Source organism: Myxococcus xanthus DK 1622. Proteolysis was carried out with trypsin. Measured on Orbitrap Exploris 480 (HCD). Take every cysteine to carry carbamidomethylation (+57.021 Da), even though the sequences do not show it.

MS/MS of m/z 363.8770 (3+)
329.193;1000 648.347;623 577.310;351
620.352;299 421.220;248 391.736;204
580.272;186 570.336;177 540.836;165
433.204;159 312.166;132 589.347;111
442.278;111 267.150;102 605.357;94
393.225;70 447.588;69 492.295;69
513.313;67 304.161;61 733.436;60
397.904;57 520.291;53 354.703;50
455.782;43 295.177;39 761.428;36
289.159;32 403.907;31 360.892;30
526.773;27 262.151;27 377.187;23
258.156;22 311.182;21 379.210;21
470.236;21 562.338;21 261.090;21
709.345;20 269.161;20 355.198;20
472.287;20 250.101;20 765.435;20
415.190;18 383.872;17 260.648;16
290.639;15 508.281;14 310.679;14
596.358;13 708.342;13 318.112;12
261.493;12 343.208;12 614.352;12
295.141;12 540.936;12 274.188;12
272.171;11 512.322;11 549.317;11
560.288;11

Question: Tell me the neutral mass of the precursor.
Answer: Take the m/z, subtract 1.00728, multiply what remains by 3, and you get 1088.609 Da.

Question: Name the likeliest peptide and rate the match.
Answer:
#1 RTYVGALPGR [0.99]

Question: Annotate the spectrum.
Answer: 258.16 is b2 | 260.65 is b4++ | 289.16 is b5++ | 311.18 is y3-H2O | 312.17 is y3-NH3 | 329.19 is y3 | 393.23 is a3 | 421.22 is b3 | 442.28 is y4 | 492.30 is a4 | 513.31 is y5 | 520.29 is b4 | 549.32 is a5 | 560.29 is b5-NH3 | 570.34 is y6 | 577.31 is b5 | 620.35 is a6 | 648.35 is b6 | 733.44 is a7 | 761.43 is b7

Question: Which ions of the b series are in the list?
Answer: b2, b3, b4, b5, b6 and b7.

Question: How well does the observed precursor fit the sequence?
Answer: A theoretical m/z of 363.8770 puts the error at +0.1 ppm.

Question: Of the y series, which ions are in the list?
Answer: y3, y4, y5 and y6.

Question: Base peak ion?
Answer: Identity of m/z 329.193: y3 - the last 3 residues (PGR), charge 1+.